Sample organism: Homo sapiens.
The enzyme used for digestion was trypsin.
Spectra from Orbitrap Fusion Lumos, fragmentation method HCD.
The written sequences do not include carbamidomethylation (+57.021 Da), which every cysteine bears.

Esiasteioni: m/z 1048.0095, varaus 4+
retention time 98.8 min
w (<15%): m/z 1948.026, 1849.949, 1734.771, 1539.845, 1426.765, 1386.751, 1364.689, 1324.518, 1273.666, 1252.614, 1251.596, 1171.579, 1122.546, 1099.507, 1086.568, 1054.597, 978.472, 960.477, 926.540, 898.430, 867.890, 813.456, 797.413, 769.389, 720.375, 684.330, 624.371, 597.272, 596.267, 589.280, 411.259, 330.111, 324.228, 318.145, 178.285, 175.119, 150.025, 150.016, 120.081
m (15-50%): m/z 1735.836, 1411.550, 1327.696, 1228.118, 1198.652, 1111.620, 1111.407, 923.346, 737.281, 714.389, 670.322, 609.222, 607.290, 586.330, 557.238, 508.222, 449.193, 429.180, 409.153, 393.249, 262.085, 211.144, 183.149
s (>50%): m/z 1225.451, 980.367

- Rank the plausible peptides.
  - TCFVVLSNGILYQYPDRTDVIPLLSVNMGGEQCGGCR (prob. 0.99)

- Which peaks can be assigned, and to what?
  * 120.08 = imm F
* 175.12 = y1
* 183.15 = int. IP-CO
* 211.14 = int. IP
* 262.09 = b2
* 324.23 = int. IPL
* 409.15 = b3
* 411.26 = int. PLLS
* 449.19 = y4
* 508.22 = b4
* 589.28 = b5-H2O
* 607.29 = b5
* 609.22 = y5
* 624.37 = int. PLLSVN
* 684.33 = int. PDRTDV
* 720.38 = b6
* 737.28 = y6
* 867.89 = y16²⁺
* 923.35 = y8
* 978.47 = b9
* 980.37 = y9
* 1111.41 = y10
* 1171.58 = b20²⁺
* 1225.45 = y11
* 1228.12 = b21²⁺
* 1324.52 = y12
* 1411.55 = y13
* 1734.77 = y16

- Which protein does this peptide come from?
  Pleckstrin homology domain-containing family M member 2 (PLEKHM2, Q8IWE5), residues 794 to 830.

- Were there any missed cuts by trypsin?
  Yes, 1: after R17.